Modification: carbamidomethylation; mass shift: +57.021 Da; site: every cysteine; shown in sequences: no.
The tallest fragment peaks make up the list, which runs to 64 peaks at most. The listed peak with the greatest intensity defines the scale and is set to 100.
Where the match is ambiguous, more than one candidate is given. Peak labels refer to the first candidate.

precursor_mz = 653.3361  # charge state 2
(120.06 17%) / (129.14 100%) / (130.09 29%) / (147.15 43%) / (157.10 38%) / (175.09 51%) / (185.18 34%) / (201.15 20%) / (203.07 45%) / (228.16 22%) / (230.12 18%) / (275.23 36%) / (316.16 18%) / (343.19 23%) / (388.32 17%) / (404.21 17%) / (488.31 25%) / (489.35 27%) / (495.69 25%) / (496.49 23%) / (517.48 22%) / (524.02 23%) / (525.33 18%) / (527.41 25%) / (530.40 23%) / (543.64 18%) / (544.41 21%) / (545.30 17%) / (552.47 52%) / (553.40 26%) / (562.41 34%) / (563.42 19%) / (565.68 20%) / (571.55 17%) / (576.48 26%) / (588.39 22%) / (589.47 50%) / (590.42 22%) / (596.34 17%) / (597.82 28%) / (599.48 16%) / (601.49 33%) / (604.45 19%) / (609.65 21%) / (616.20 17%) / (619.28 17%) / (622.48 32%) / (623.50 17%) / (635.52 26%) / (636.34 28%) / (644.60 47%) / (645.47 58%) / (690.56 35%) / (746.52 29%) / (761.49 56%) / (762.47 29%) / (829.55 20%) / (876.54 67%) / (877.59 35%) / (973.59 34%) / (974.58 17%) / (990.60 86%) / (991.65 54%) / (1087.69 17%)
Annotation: {"y1 +K": 147.15, "y2 +K": 275.23, "y3 +I": 388.32, "y4 +T": 489.35, "y5 +S": 576.48, "y6 +N": 690.56, "y7 +A": 761.49, "y8 +D": 876.54, "y9 +N": 990.60, "y10(2+) +L": 552.47, "b2 +SD": 203.07, "b3 +L": 316.16, "b5 +ND": 545.30, "b6 +A": 616.20, "y1-H2O": 129.14, "b2-H2O": 185.18, "a2": 175.09, "p-H2O(2+)": 644.60, "y7 isotope": 762.47, "y8 isotope": 877.59, "y9 isotope": 991.65}
ID: SDLNDANSTIKK
Estimated confidence: high, 99%
Mods: none
Elemental formula: C53H92N16O22
Share of listed intensity explained: 46%
Backbone bonds with an ion: 10 of 11
Source protein: Uncharacterized protein (A0A913XQA7)
Protein positions: 1634-1645
Measured neutral mass: 1304.658 Da

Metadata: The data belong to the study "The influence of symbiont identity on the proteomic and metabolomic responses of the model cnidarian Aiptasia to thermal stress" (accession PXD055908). The biological source of the sample is Exaiptasia diaphana. Digestion enzyme: trypsin. Data were collected with HCD fragmentation on Orbitrap Fusion Lumos. Fragment m/z values are accurate only to about 0.5.